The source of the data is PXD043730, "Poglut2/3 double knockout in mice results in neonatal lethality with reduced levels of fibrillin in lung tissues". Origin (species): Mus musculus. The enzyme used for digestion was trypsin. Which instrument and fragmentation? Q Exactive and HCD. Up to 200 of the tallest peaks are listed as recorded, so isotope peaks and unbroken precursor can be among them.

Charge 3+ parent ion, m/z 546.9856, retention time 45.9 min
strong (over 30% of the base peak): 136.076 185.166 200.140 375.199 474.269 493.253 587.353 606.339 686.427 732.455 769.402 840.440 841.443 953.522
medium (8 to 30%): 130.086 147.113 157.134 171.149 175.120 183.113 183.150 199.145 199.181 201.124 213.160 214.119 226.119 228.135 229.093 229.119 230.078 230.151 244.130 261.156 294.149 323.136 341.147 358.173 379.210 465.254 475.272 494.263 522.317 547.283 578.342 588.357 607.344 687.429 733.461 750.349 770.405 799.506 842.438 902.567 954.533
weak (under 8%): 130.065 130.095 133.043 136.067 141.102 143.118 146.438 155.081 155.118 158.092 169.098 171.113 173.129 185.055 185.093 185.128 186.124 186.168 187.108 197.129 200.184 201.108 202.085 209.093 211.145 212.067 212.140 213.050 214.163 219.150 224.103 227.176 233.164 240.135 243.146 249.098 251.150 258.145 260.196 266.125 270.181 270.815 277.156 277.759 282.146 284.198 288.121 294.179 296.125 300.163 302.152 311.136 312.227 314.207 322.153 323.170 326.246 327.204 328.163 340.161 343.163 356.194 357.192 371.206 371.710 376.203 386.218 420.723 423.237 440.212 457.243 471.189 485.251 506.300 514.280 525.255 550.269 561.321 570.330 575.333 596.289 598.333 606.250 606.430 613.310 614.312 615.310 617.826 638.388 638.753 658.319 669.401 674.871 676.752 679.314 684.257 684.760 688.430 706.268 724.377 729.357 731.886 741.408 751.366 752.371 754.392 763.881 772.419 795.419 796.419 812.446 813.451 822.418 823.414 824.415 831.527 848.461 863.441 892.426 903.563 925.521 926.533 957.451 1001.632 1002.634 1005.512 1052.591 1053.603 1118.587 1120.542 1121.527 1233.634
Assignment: (+57.02)-GLQHLYALVLVNNK
Match confidence: 70%
Fragment assignments: b7 (840.44), y5 (587.35), y4 (474.27), y3 (375.20), b5 (606.34), imm. Y (136.08), y6 (686.43), int LV-CO (185.17), b6 (769.40), b7 M+1 (841.44), b8 (953.52), a2 (200.14), b4 (493.25), y2 (261.16), int LV (213.16), y5 M+1 (588.36), b8 M+1 (954.53), y3-NH3 (358.17), b5 M+1 (607.34), b6 M+1 (770.41), y1 (147.11), y6 M+1 (687.43), a5 (578.34), int LQH (379.21), y1-NH3 (130.09), b2 (228.14), y2-NH3 (244.13), int VN (214.12), y7 (799.51), y4 M+1 (475.27), int NN (229.09), int AL-CO (157.13), y4-NH3 (457.24), b9 (1052.59), int HLYA (485.25), int LVN (327.20), b3 (356.19), a6 (741.41), int AL (185.13), int QH (266.13), b9 M+1 (1053.60), b7-NH3 (823.41), y5-NH3 (570.33), y3 M+1 (376.20), a7 (812.45), y6-NH3 (669.40), y5(2+) (294.18), int HL (251.15), int VLV (312.23), int VNN (328.16), y6 M+2 (688.43), a7 M+1 (813.45), int LV M+1 (214.16), int ALV (284.20), int LVL (326.25), b7(2+) (420.72), int VN-CO (186.12), int LV-CO M+1 (186.17), b7-NH3 M+1 (824.42), int LY (277.16), y2-H2O (243.15)